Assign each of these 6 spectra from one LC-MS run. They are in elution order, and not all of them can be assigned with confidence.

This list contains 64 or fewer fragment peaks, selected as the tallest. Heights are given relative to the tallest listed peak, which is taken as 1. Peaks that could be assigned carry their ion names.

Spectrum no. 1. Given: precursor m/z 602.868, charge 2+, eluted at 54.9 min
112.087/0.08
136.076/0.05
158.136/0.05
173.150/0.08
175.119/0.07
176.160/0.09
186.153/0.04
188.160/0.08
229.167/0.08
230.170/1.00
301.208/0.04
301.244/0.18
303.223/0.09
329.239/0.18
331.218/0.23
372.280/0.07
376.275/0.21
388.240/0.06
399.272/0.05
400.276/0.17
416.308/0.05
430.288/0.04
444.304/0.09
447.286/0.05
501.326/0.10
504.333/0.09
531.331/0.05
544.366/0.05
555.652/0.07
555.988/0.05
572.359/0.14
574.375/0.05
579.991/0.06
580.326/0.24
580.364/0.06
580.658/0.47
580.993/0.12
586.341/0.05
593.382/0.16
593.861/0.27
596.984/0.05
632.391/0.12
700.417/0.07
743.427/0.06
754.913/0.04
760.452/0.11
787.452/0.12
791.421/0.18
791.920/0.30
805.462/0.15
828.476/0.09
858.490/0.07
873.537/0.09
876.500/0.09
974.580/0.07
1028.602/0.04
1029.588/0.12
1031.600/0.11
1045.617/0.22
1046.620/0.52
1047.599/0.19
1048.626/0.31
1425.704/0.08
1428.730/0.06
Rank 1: unknown

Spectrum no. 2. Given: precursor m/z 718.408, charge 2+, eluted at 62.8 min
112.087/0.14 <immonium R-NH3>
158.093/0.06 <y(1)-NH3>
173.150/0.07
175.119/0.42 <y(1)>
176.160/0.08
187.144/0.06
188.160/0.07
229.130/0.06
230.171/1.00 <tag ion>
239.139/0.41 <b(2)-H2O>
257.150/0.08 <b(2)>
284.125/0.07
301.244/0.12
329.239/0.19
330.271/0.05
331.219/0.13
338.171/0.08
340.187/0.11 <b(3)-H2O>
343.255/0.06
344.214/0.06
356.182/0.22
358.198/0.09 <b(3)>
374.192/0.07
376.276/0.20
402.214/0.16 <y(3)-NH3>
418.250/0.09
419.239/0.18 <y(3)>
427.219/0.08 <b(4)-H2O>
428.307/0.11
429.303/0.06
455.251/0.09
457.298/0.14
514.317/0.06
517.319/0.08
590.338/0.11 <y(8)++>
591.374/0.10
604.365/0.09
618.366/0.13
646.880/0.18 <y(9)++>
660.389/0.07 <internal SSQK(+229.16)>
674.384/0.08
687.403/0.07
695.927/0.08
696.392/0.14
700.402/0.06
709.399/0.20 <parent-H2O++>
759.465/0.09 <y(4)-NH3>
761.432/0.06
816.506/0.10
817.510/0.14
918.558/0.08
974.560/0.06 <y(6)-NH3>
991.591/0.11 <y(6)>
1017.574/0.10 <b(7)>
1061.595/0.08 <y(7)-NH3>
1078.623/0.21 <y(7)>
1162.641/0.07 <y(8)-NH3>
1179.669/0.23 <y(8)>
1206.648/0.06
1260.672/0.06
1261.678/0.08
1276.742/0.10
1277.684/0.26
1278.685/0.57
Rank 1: (+42.01)-TLTSSQK(+229.16)PFR - 0.95
Formula: C61[13C]4H107N16[15N]O19 | Stretches of unproven order: S5-K7, P8-F9

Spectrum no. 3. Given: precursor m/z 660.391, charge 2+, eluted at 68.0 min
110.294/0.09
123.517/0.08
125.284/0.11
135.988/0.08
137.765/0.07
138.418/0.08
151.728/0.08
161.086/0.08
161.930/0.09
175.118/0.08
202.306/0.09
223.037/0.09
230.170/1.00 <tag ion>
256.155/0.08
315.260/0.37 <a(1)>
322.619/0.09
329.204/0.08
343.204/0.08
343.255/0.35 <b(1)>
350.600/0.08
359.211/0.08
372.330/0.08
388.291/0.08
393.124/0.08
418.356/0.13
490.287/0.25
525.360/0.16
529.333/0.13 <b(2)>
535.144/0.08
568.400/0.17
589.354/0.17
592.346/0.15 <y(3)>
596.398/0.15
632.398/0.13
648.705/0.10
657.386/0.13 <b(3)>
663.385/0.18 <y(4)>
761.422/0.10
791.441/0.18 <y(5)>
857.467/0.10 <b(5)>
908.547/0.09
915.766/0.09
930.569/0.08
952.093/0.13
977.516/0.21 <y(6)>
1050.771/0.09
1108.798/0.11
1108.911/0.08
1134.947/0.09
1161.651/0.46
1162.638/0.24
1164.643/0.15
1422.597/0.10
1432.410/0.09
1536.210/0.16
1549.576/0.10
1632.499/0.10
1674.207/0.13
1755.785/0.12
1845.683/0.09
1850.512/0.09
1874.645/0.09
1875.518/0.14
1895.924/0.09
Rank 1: (+229.16)-LWQAESK(+229.16) - 0.90
Formula: C55[13C]8H100N12[15N]2O16 | Stretches of unproven order: S6-K7

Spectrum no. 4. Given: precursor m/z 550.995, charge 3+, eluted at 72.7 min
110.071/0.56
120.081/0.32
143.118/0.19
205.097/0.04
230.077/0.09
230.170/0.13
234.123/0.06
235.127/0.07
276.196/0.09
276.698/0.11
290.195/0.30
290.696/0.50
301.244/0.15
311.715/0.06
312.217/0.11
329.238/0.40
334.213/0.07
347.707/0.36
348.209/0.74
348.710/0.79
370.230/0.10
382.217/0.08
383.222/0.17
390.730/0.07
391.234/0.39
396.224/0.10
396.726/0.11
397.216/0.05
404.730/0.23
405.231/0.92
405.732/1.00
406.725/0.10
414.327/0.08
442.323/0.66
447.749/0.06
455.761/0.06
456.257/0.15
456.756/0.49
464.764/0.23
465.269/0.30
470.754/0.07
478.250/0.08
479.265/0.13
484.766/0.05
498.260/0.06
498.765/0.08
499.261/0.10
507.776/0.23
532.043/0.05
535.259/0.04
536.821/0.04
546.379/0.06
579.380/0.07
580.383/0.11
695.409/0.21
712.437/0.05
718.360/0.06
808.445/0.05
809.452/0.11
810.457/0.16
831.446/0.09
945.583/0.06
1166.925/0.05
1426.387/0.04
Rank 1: no peptide assigned

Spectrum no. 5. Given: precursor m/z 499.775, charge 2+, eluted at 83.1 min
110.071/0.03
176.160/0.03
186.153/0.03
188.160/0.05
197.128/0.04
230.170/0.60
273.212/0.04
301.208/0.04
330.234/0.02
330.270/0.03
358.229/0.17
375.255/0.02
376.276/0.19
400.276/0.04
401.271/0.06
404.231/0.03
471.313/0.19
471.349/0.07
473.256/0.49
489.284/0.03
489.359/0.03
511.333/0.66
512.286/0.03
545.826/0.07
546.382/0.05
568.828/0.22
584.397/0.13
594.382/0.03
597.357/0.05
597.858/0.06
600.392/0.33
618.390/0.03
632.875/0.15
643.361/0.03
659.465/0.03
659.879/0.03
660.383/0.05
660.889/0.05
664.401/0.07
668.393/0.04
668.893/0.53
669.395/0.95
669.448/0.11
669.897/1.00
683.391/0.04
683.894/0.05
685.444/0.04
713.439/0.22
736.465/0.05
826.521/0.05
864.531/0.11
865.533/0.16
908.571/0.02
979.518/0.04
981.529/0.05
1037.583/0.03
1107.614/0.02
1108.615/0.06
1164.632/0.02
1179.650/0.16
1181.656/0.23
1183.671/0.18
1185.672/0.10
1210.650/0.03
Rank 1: unassigned

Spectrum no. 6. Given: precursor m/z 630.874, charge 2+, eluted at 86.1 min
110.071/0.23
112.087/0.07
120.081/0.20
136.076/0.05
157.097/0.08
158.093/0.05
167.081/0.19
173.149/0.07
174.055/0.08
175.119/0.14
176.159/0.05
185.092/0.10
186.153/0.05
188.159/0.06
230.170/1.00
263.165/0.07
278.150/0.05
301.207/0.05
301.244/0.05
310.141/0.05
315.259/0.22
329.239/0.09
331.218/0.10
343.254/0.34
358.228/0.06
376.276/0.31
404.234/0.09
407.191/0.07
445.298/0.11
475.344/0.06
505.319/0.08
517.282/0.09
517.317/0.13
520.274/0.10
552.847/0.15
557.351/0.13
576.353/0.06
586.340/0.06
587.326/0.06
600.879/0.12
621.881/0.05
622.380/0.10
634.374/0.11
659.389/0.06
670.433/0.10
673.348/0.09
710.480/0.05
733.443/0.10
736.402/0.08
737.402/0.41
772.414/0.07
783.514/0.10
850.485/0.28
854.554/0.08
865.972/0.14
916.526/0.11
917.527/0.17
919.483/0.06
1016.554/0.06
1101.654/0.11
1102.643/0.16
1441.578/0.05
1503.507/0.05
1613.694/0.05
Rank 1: unknown

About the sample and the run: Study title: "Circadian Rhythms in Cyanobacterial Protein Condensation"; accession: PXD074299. Species: Synechococcus elongatus PCC 7942 = FACHB-805. The study asks how the circadian clock controls glycogen metabolism in the cyanobacterium Synechococcus elongatus PCC 7942, focusing on rhythmic condensation of glycogen synthase GlgA. Cells collected at dawn and dusk were separated into insoluble pellet and soluble supernatant fractions, and their proteomes were compared by TMT-labelled quantitative proteomics. The sample: strain: PCC 7942; time: dusk; extract: insoluble pellet fraction. Enzyme: trypsin. Instrument: Orbitrap Fusion Lumos; fragmentation: HCD.